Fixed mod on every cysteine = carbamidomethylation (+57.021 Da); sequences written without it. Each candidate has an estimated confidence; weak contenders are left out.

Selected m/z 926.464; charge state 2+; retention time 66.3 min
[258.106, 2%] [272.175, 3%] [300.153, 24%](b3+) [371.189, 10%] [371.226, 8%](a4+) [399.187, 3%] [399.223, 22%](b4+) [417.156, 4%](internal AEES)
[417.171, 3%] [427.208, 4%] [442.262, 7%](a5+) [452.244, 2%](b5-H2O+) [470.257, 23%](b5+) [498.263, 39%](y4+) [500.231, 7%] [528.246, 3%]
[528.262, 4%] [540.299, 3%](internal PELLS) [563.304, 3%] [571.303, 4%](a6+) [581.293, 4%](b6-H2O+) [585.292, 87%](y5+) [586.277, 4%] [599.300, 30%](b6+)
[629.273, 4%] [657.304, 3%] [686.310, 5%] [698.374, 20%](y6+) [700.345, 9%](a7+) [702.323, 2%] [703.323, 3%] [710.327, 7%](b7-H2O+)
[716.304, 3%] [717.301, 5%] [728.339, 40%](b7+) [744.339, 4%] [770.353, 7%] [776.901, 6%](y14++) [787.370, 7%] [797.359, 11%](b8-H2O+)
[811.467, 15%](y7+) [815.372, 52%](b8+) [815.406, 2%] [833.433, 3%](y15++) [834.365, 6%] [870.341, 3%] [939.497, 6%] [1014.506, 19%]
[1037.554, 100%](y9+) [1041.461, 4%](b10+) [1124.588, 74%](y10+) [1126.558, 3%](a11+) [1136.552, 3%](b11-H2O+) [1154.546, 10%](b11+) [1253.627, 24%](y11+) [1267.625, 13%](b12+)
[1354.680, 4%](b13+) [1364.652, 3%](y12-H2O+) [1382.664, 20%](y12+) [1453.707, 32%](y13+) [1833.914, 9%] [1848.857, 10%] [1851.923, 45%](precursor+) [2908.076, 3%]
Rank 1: ADLVAEESPELLSPEPR - 99%
Modified residues: none; Chemical formula: C80H130N20O30; Share of listed intensity explained: 84%; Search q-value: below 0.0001; Organism: Bos taurus

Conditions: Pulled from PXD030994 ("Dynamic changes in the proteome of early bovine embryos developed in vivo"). Sample from Bos taurus. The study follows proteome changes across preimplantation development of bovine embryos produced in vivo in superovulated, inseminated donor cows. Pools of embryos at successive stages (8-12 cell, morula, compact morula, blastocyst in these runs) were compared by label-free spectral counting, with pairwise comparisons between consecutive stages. Recorded for this sample: strain: Holstein (donor dams); material: pooled embryos; setting: developed in vivo; time: blastocyst. The protease here was trypsin. Recorded on timsTOF Pro.